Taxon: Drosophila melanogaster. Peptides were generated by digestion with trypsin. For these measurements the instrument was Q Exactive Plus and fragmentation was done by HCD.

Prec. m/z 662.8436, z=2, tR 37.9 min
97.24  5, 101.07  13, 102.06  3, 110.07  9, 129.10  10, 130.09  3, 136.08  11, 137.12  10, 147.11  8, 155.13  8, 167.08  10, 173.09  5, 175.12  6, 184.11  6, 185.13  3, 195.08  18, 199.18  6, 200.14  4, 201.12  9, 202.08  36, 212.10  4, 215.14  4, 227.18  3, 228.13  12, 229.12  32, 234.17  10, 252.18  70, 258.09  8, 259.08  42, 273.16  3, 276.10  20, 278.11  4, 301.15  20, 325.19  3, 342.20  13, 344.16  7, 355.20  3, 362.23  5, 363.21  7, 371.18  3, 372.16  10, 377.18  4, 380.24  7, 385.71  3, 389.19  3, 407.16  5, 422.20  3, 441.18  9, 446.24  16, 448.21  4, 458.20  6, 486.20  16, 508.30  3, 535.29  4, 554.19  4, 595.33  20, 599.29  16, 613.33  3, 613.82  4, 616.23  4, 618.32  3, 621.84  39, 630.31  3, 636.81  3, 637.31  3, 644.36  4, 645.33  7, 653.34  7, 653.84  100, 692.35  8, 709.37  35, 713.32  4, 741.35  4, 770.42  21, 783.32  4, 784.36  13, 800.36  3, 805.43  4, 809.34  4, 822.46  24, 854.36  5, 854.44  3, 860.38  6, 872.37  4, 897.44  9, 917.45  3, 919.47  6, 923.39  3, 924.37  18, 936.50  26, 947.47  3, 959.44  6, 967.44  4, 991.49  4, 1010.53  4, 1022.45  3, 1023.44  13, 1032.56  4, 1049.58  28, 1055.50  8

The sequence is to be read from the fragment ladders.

The precursor at m/z 662.8436 with charge 2+ has a neutral mass of 1323.673 Da.

y ladder, read from the C-terminal end, beginning with water plus a proton (19.018):
y1 155.13: +136.11 = K(+8.01)
y2 252.18: +97.05 = P
y3 380.24: +128.06 = Q
y4 508.30: +128.06 = Q
y5 595.33: +87.03 = S
y6 709.37: +114.04 = N
y7 822.46: +113.09 = L/I
y8 936.50: +114.04 = N
y9 1049.58: +113.08 = L/I
Last y ion to MH+: 275.10 = a gap (could be M(+15.99) + Q, in either order)

The b series is read from the N-terminus and starts from a proton (1.007):
b2 276.10: +275.09 = a gap (could be M(+15.99) + Q, in either order)
b3 389.19: +113.09 = L/I

These singly charged ions give only part of the sequence: {275.09}LNLNSQQPK[Label:13C(6)15N(2)]. L stands for leucine or isoleucine, which have the same mass.

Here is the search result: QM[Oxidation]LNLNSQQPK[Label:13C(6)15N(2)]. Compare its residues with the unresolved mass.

275.09 Da is QM[Oxidation], whose residues add up to 275.094.
Peptide mass: 1323.670 Da (calculated).

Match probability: 99%
Fragment assignments:
101.07,a1
137.12,y1-H2O
155.13,y1
200.14,LN-CO internal
202.08,NS internal
212.10,b2-CH4SO
228.13,LN internal
234.17,y2-H2O
252.18,y2
258.09,b2-H2O
259.08,b2-NH3
276.10,b2
325.19,b3-CH4SO
362.23,y3-H2O
363.21,y3-NH3
371.18,b3-H2O
372.16,b3-NH3
380.24,y3
389.19,b3
486.20,b4-NH3
508.30,y4
595.33,y5
599.29,b5-NH3
653.84,prec-H2O^2+
692.35,y6-NH3
709.37,y6
800.36,b7-NH3
805.43,y7-NH3
822.46,y7
919.47,y8-NH3
936.50,y8
1032.56,y9-NH3
1049.58,y9
1055.50,b9-H2O